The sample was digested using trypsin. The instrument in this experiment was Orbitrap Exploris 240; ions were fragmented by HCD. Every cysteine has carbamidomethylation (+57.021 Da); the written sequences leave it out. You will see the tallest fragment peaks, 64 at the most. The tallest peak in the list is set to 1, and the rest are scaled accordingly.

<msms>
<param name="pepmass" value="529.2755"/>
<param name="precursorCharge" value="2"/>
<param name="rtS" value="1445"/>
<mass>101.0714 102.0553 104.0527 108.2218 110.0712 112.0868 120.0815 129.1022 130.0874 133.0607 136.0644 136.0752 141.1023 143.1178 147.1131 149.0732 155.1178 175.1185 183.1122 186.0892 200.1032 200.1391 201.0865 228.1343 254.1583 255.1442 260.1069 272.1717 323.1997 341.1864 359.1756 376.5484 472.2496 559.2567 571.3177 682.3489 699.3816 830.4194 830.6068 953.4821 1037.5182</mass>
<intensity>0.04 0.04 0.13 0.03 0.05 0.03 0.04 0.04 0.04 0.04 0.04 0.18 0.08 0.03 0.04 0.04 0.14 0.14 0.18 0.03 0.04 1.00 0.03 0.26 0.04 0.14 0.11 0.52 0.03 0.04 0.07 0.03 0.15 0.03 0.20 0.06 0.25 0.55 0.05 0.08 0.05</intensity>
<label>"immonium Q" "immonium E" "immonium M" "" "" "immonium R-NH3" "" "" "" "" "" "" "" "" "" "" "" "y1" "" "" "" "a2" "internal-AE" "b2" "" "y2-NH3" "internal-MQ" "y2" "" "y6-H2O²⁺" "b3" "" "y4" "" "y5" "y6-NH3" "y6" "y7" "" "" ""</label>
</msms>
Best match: NIMQVAEPR
Chance of being right: 99%
Not ruled out: none
Modified residues: none
Elemental formula: C44H76N14O14S
Monoisotopic mass: 1056.5386 Da
Bond coverage: 6 of 8
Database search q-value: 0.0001
Measured neutral mass: 1056.536 Da
Stretches of unproven order: N1-I2, A6-E7